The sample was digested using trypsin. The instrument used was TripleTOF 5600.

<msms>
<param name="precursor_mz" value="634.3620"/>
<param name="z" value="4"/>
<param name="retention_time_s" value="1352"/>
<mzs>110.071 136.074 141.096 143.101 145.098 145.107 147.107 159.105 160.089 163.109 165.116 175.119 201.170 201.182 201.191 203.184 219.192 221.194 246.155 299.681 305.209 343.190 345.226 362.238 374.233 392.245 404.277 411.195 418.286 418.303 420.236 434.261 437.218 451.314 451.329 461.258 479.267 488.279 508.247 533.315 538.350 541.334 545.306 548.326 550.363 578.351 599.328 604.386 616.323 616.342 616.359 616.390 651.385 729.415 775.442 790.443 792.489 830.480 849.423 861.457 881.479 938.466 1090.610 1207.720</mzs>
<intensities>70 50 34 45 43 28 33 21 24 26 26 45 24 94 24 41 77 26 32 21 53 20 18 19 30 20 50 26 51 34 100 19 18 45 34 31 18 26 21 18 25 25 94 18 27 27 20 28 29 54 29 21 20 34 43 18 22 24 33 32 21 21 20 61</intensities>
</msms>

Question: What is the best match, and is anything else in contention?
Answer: [+304.2054]-LLEDK[+304.2054]PGQQSTIAGIEAR
Conf.: very strong
Also possible: none

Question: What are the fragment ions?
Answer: 175.119: y1, 246.155: y2, 488.279: y4, 545.306: y5, 616.342: y6, 729.415: y7, 830.480: y8, 418.303: b1, 775.442: b4, 604.386: b5++

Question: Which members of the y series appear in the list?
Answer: y1, y2, y4, y5, y6, y7 and y8.

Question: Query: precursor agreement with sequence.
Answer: Theory gives m/z 634.3654; the error is then -5.4 ppm.